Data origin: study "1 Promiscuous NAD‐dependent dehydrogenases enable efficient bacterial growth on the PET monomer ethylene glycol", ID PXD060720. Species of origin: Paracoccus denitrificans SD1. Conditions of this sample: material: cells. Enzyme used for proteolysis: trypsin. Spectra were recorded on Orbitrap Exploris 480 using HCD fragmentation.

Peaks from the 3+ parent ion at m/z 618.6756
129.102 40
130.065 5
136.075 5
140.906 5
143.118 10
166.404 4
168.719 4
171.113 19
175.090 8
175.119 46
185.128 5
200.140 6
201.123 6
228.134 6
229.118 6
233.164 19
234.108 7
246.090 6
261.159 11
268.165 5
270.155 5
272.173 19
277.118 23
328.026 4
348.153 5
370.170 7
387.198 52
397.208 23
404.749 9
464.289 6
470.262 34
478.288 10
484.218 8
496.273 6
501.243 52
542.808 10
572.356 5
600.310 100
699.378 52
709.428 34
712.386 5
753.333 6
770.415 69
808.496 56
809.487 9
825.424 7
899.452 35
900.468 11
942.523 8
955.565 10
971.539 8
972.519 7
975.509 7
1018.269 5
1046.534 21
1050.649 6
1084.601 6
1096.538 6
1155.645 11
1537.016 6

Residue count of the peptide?
17 residues.

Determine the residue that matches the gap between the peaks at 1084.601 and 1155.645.
Here the gap is 71.044, a match for alanine (A) with its residue mass of 71.037.

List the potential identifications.
IAKPVAEVFEAVVNPDR, 0.99

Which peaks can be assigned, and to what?
mz,ion
175.119,y1+ +R
387.198,y3+ +PD
501.243,y4+ +N
600.310,y5+ +V
699.378,y6+ +V
770.415,y7+ +A
899.452,y8+ +E
1046.534,y9+ +F
185.128,b2+ +IA
709.428,b7+
808.496,b8+ +V
404.749,b8++
955.565,b9+ +F
478.288,b9++
1084.601,b10+ +E
542.808,b10++
1155.645,b11+ +A
370.170,y3-NH3+
484.218,y4-NH3+
143.118,internal VA-CO
171.113,internal VA
200.140,internal AK
201.123,internal EV-CO
229.118,internal EV
268.165,internal PVA
277.118,internal FE
348.153,internal FEA
397.208,internal PVAE

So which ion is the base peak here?
m/z 600.310 is y5+: the last 5 residues (VNPDR), charge 1+.

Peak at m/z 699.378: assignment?
The peak at m/z 699.378 comes from y6+, that is, the last 6 residues (VVNPDR), charge 1+.

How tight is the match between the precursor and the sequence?
By calculation the m/z is 618.6755, which means an error of +0.1 ppm.